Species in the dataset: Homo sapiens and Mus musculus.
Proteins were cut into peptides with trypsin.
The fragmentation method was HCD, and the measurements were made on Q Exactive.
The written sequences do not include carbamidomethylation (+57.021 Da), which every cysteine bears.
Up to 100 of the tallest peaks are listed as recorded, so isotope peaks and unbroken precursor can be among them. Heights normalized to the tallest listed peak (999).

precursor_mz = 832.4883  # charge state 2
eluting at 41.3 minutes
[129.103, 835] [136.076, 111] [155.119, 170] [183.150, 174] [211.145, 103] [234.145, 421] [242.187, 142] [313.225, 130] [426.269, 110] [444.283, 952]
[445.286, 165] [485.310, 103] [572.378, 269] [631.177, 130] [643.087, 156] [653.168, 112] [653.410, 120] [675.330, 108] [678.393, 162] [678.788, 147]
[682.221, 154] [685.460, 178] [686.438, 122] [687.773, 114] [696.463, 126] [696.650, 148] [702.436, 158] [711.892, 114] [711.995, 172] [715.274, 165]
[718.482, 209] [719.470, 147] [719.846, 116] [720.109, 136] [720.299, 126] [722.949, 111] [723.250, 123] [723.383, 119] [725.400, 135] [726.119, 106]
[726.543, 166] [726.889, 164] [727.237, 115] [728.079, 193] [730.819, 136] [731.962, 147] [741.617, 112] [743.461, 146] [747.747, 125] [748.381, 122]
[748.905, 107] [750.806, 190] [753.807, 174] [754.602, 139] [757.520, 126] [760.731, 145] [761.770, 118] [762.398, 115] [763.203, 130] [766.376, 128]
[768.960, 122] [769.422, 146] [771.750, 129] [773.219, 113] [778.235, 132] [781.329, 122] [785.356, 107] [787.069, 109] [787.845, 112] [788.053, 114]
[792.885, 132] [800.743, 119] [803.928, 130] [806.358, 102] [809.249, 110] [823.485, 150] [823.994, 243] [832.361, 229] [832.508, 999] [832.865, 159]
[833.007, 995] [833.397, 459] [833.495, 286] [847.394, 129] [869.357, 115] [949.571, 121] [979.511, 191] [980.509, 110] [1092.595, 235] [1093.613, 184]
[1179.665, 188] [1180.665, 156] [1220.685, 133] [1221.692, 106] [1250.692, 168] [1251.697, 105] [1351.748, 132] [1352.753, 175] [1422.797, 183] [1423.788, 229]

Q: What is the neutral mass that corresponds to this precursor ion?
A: 1662.962 Da, calculated as (m/z − 1.00728) × 2.

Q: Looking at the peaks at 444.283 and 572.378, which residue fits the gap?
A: The distance between the peaks is 128.095, which fits the residue mass of lysine (K), 128.095.

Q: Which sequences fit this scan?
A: KLATATETYIKPISK
How sure: very high
Also possible: nothing close

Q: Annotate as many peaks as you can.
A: 444.28 = y4, 129.10 = y1-H2O, 234.15 = y2, 572.38 = y5, 823.99 = prec-H2O(2+) iso1, 1092.60 = b10, 979.51 = b9, 1179.67 = y10, 1422.80 = y13, 685.46 = y6, 1352.75 = y12 iso1, 1250.69 = y11, 445.29 = y4 iso1, 1180.67 = y10 iso1, 823.49 = prec-H2O(2+), 242.19 = b2, 1220.69 = b11, 1351.75 = y12, 313.23 = b3, 949.57 = y8, 711.89 = y13(2+), 136.08 = Imm-Y, 426.27 = y4-H2O, 980.51 = b9 iso1, 1221.69 = b11 iso1, 1251.70 = y11 iso1, 485.31 = b5

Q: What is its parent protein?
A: Unconventional myosin-Va (MYO5A, Q9Y4I1, Homo sapiens), residues 379 to 393; the same sequence is also encoded elsewhere (other genes: 1).

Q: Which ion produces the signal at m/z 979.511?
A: m/z 979.511 is due to b9, that is, the first 9 residues (KLATATETY), charge 1+.